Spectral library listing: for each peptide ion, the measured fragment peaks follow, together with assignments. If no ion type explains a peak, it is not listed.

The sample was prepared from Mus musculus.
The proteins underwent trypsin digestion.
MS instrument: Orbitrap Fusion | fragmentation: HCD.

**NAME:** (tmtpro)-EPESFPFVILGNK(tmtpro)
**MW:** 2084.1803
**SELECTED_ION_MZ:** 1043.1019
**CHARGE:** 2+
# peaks
picco 451.322: 999 y1,
picco 434.260: 481 b1,
picco 1191.754: 382 y8,
picco 894.458: 353 b5,
picco 305.215: 281 whole tag,
picco 848.556: 258 y5,
picco 660.354: 239 b3,
picco 1651.942: 232 y12,
picco 565.365: 219 y2,
picco 622.388: 215 y3,
picco 735.466: 194 y4,
picco 120.080: 109 immonium F
$$$$
Certainty: very strong

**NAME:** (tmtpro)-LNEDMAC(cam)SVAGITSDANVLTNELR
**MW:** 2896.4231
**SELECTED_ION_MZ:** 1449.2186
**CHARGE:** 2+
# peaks
picco 1029.572: 999 y9,
picco 776.413: 942 b4,
picco 418.300: 913 b1,
picco 907.454: 510 b5,
picco 390.306: 438 a1,
picco 978.492: 420 b6,
picco 288.204: 366 y2,
picco 745.424: 352 y6,
picco 305.216: 313 whole tag,
picco 1332.676: 291 y12,
picco 175.119: 286 y1,
picco 532.343: 264 b2,
picco 1324.632: 197 b9,
picco 844.491: 193 y7,
picco 661.388: 188 b3,
picco 531.289: 176 y4,
picco 632.335: 162 y5,
picco 1207.546: 160 b8-H2O,
picco 1225.546: 131 b8,
picco 1395.661: 119 b10,
picco 1012.545: 115 y9-NH3
$$$$
Certainty: very strong

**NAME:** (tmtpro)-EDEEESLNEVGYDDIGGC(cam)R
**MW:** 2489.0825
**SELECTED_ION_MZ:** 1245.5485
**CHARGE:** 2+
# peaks
picco 562.278: 999 y5,
picco 677.305: 497 y6,
picco 549.287: 343 b2,
picco 807.371: 236 b4,
picco 1012.422: 233 y9,
picco 1237.050: 217 p-NH3^2+,
picco 449.195: 204 y4,
picco 792.332: 160 y7,
picco 1111.482: 141 y10,
picco 432.168: 137 y4-NH3,
picco 434.259: 137 b1,
picco 936.414: 134 b5,
picco 1554.701: 98 y14,
picco 175.119: 90 y1,
picco 1136.526: 86 b7,
picco 112.087: 66 immonium R-NH3
$$$$
Certainty: very strong

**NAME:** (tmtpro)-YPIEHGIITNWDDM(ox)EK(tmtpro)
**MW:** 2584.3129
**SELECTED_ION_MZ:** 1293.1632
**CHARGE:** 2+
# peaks
picco 468.281: 999 b1,
picco 807.462: 397 b4,
picco 440.286: 394 a1,
picco 305.216: 277 whole tag,
picco 451.324: 266 y1,
picco 778.433: 219 y4-CH4SO,
picco 678.421: 191 b3,
picco 663.406: 178 y3-CH4SO,
picco 650.422: 151 a3,
picco 580.366: 131 y2,
picco 1227.713: 99 b8,
picco 727.402: 90 y3,
picco 893.463: 86 y5-CH4SO,
picco 842.432: 72 y4,
picco 1261.170: 71 p-CH4SO^2+,
picco 565.337: 55 b2
$$$$
Certainty: very strong